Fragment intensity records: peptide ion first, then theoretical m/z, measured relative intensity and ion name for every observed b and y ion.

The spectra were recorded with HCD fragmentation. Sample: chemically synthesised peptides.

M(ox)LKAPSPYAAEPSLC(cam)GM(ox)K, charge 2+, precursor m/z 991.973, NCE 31
	261.127;49 [b2]
	351.170;17 [y3]
	389.222;28 [b3]
	460.259;100 [b4]
	511.200;9 [y4]
	624.284;5 [y5]
	644.344;16 [b6]
	808.369;76 [y7]
	861.913;19 [y16++]
	937.412;6 [y8]
	1008.449;18 [y9]
	1079.486;6 [y10]
	1175.577;17 [b11]
	1339.602;19 [y12]
	1523.687;43 [y14]
	1594.724;15 [y15]

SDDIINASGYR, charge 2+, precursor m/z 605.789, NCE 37
	175.119;12 [y1]
	203.066;28 [b2]
	318.093;100 [b3]
	338.182;2 [y2]
	395.204;6 [y3]
	431.177;9 [b4]
	482.236;17 [y4]
	544.261;1 [b5]
	553.273;19 [y5]
	667.316;68 [y6]
	780.400;76 [y7]
	893.484;12 [y8]
	1008.511;9 [y9]

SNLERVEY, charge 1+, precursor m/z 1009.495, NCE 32
	202.082;66 [b2]
	315.166;61 [b3]
	566.293;82 [y4]
	600.310;91 [b5]
	695.336;12 [y5]
	808.420;9 [y6]
	828.421;100 [b7]